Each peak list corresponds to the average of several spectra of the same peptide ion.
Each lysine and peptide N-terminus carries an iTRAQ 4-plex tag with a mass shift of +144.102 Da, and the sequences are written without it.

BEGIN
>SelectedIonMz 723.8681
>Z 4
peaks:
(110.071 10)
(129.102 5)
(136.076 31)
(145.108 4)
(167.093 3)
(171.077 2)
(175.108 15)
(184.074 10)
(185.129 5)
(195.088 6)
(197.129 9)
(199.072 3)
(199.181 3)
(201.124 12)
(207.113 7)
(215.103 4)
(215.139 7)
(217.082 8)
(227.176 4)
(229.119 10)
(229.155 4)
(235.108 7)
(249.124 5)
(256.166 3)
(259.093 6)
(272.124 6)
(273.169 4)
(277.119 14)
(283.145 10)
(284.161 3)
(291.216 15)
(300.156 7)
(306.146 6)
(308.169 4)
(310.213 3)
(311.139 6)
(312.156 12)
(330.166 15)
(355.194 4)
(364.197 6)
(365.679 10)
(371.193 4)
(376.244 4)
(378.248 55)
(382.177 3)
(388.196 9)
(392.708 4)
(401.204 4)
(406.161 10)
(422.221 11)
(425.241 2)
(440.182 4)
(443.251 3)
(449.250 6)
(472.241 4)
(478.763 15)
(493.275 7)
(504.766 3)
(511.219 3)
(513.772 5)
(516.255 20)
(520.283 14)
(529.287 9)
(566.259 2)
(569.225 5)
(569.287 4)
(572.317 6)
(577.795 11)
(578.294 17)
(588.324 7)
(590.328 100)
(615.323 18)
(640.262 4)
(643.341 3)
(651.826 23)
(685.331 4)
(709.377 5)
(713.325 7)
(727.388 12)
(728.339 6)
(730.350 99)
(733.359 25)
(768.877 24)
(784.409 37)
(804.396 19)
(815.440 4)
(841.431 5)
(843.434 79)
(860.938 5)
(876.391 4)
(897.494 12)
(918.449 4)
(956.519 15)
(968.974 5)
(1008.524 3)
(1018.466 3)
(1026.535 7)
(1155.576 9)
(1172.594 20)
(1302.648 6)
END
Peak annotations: immonium H (110.071) | immonium Y (136.076) | whole tag (145.108) | int(GH-CO) (167.093) | int(LA) (185.129) | int(GH) (195.088) | int(LT-H2O) (197.129) | int(TD-H2O) (199.072) | int(IL-CO) (199.181) | int(DI-CO) (201.124) | int(AY-CO) (207.113) | int(VD) (215.103) | int(LT) (215.139) | int(TD) (217.082) | int(IL) (227.176) | int(DI) (229.119) | int(AY) (235.108) | int(FE-CO) (249.124) | int(LAA) (256.166) | int(EE) (259.093) | b1+ (273.169) | int(FE) (277.119) | int(YF-CO) (283.145) | y1+ (291.216) | int(DLA) (300.156) | int(AAY) (306.146) | int(IGH) (308.169) | int(YF) (311.139) | int(LTD-H2O) (312.156) | int(LTD) (330.166) | y5-H2O++ (355.194) | y5++ (364.197) | int(DLAA) (371.193) | y2+ (378.248) | int(AYF) (382.177) | b2+ (388.196) | y6++ (392.708) | int(TDLA) (401.204) | int(FEE) (406.161) | int(YFE) (440.182) | int(DILT) (443.251) | y7++ (449.250) | y3+ (493.275) | y8-H2O++ (504.766) | int(AYFE) (511.219) | y8++ (513.772) | b3+ (516.255) | int(YFEE) (569.225) | y9-H2O++ (569.287) | y4-H2O+ (572.317) | y9++ (578.294) | y4+ (590.328) | b4+ (615.323) | y10++ (651.826) | y5-H2O+ (709.377) | b5-NH3+ (713.325) | y5+ (727.388) | b5+ (730.350) | y11++ (733.359) | y12++ (768.877) | y6+ (784.409) | y13++ (804.396) | a6+ (815.440) | b6+ (843.434) | y14++ (860.938) | y7+ (897.494) | y15++ (918.449) | b7+ (956.519) | y16++ (968.974) | y8-H2O+ (1008.524) | y8+ (1026.535) | y9+ (1155.576) | b9+ (1172.594) | y10+ (1302.648)
Peptide call: QDQVDILTDLAAYFEEIGHPDSK
ID confidence: 0.99
Mods: only the fixed ones
Chemical formula: C123[13C]6H198N30[15N]2O43
Explained intensity: 85%
Stretches of unproven order: none

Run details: Origin (species): Plasmodium falciparum. Fragmentation technique: HCD.